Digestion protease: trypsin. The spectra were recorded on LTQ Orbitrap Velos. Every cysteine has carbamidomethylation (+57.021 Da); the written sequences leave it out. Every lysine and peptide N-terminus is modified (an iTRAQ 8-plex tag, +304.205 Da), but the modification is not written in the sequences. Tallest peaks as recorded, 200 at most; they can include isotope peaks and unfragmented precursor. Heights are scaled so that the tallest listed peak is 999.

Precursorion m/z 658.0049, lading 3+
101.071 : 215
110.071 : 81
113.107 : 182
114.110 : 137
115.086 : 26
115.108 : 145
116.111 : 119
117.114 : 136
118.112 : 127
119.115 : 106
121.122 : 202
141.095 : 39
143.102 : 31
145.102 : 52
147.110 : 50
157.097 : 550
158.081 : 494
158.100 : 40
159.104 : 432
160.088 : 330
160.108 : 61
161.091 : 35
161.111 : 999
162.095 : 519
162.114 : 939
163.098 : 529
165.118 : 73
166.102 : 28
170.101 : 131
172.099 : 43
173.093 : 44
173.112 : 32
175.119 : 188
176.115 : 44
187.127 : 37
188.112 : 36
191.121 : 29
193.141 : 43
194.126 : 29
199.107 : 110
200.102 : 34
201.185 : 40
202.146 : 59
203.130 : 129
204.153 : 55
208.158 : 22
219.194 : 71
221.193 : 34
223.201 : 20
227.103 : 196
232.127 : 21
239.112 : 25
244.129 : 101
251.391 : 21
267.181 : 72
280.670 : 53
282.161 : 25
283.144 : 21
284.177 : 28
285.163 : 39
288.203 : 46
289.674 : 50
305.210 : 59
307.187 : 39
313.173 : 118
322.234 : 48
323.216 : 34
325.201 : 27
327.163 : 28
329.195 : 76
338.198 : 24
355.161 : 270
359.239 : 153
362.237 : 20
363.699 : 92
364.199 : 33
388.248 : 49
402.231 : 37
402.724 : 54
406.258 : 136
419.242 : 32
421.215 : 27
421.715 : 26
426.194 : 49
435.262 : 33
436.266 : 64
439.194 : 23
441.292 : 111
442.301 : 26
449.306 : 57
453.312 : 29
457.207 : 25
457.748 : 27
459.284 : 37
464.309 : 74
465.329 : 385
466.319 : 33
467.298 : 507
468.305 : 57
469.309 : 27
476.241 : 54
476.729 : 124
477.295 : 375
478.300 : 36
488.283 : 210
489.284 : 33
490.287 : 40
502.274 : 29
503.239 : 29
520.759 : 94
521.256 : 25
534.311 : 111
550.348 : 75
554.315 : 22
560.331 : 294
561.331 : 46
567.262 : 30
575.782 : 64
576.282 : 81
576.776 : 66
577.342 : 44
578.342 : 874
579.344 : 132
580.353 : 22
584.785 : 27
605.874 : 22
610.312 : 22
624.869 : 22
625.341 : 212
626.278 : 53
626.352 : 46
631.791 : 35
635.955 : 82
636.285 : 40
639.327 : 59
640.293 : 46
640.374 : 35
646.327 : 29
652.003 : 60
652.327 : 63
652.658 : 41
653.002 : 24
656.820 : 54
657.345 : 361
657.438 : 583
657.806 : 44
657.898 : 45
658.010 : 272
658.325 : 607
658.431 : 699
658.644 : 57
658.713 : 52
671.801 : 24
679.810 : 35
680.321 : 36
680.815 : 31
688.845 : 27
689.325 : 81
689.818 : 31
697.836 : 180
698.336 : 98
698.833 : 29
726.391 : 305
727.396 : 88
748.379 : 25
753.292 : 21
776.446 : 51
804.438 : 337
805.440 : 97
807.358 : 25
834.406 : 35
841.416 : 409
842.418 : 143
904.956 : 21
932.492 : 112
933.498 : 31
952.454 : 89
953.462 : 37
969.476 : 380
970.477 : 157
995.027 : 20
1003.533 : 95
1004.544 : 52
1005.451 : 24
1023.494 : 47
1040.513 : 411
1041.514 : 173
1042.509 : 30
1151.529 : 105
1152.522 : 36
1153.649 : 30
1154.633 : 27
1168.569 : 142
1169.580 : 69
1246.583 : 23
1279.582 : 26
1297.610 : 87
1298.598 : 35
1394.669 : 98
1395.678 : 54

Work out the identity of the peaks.
* 175.12 = y1 +R
* 288.20 = y2 +I
* 359.24 = y3 +A
* 488.28 = y4 +E
* 625.34 = y5 +H
* 313.17 = y5^2
* 726.39 = y6 +T
* 363.70 = y6^2
* 841.42 = y7 +D
* 421.22 = y7^2
* 969.48 = y8 +Q
* 1040.51 = y9 +A
* 520.76 = y9^2
* 1168.57 = y10 +Q
* 584.79 = y10^2
* 1297.61 = y11 +E
* 1394.67 = y12 +P
* 697.84 = y12^2
* 406.26 = b1 +T
* 477.30 = b2 +A
* 578.34 = b3 +T
* 804.44 = b5 +PE
* 932.49 = b6 +Q
* 1003.53 = b7 +A
* 952.45 = y8-17
* 476.24 = y8-18^2
* 476.73 = y8-17^2
* 1023.49 = y9-17
* 1151.53 = y10-17
* 575.78 = y10-18^2
* 576.28 = y10-17^2
* 689.33 = y12-17^2
* 459.28 = b2-18
* 560.33 = b3-18
* 449.31 = a2
* 550.35 = a3
* 776.45 = a5
* 652.00 = precursor-18^3
* 652.33 = precursor-17^3
* 658.01 = precursor^3
* 173.09 = internal-AT
* 199.11 = internal-TP
* 200.10 = internal-QA
* 227.10 = internal-PE
* 239.11 = internal-TH
* 355.16 = internal-PEQ
* 439.19 = internal-THEA
* 457.21 = internal-EQAQ
* 101.07 = Q immonium
* 110.07 = H immonium
* 305.21 = whole tag
* 113.11 = reporter ion
* 114.11 = reporter ion
* 115.11 = reporter ion
* 116.11 = reporter ion
* 117.11 = reporter ion
* 118.11 = reporter ion
* 119.12 = reporter ion
* 121.12 = reporter ion
* 364.20 = y6^2 iso1
* 421.72 = y7^2 iso1
* 478.30 = b2 iso1
* 489.28 = y4 iso1
* 521.26 = y9^2 iso1
* 561.33 = b3-18 iso1
* 579.34 = b3 iso1
* 652.66 = precursor-17^3 iso1
* 698.34 = y12^2 iso1
* 698.83 = y12^2 iso2
* 727.40 = y6 iso1
* 805.44 = b5 iso1
* 842.42 = y7 iso1
* 933.50 = b6 iso1
* 953.46 = y8-17 iso1
* 970.48 = y8 iso1
* 1004.54 = b7 iso1
* 1041.51 = y9 iso1
* 1042.51 = y9 iso2
* 1169.58 = y10 iso1
* 1395.68 = y12 iso1

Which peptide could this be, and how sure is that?
TATPEQAQDTHEAIR
ID confidence: high, 99%

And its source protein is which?
Triosephosphate isomerase/glyceraldehyde-3-phosphate dehydrogenase (TPI-GapC3, Q9LE93), residues 201 to 215.

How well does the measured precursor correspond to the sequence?
The theoretical m/z is 658.0061, which gives an error of -1.8 ppm.